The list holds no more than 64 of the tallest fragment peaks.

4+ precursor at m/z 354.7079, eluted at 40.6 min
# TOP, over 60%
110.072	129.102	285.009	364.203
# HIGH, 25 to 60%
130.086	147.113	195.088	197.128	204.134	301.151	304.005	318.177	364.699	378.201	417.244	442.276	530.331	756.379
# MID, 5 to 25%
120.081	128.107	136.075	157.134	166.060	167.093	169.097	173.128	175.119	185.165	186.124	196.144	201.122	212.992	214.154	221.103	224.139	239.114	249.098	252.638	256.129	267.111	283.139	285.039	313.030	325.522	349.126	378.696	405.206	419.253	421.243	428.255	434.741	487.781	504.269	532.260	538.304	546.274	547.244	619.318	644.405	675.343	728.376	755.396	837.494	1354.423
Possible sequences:
1. QLVTHGHILVNGK - very high, 99%
Mods: none | Chemical formula: C63H106N20O17 | From protein: Small ribosomal subunit protein uS4 (rpsD, A0AAI8QGD9) | Precursor neutral mass: 1414.802 Da | Order not fixed by the main ion series: Q1-V3, G6-I8
Labelled peaks:
- immonium H, 110.072
- y1-H2O, 129.102
- y1-NH3, 130.086
- y1, 147.113
- y2-H2O, 186.124
- y2, 204.134
- a2, 214.154
- b2-H2O, 224.139
- y3-NH3, 301.151
- y3, 318.177
- y9+++, 325.522
- b7-H2O++, 378.201
- b7-NH3++, 378.696
- y4, 417.244
- y8++, 419.253
- b8-H2O++, 434.741
- y9++, 487.781
- y5, 530.331
- y10++, 538.304
- b6-NH3, 619.318
- b7-H2O, 755.396
- b7-NH3, 756.379
- y8, 837.494

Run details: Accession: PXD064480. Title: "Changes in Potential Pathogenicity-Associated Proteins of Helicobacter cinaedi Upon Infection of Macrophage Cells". Source species: Helicobacter cinaedi CCUG 18818 = ATCC BAA-847. Sample conditions: strain: ATCC BAA-847. Proteins were cut into peptides with trypsin. The measurements were made on Q Exactive HF.